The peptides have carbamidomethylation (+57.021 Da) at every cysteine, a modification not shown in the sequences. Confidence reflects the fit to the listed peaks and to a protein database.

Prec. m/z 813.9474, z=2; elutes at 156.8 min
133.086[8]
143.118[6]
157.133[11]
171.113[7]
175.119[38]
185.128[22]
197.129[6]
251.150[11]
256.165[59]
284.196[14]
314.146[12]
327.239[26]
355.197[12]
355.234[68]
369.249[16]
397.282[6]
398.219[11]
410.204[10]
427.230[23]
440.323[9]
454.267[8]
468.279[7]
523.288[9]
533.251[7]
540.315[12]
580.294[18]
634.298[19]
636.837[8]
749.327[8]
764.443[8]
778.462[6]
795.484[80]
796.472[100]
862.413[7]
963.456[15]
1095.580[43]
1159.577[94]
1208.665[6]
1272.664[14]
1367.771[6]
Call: AIAVLPVTLDTPM[Oxidation]NR
Assignment confidence: very high, 99%
Other contenders: none
Mods: oxidation on M13
Elemental formula: C71H123N19O22S
Share of listed intensity explained: 59%
Bonds covered: 10 of 14
Species: Homo sapiens
Observed mass: 1625.880 Da
Annotated peaks:
internal AV-CO	143.118
a2+	157.133
internal AV	171.113
y1+	175.119
b2+	185.128
internal PV	197.129
b3+	256.165
internal IAV	284.196
a4+	327.239
b4+	355.234
internal IAVL	397.282
y4+	533.251
y10++	580.294
y5+	634.298
y11++	636.837
y6+	749.327
y7+	862.413
y8+	963.456
y10-CH4SO+	1095.580
y10+	1159.577
y11-CH4SO+	1208.665
y11+	1272.664

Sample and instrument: This one is from Homo sapiens. The experiment used HCD for fragmentation.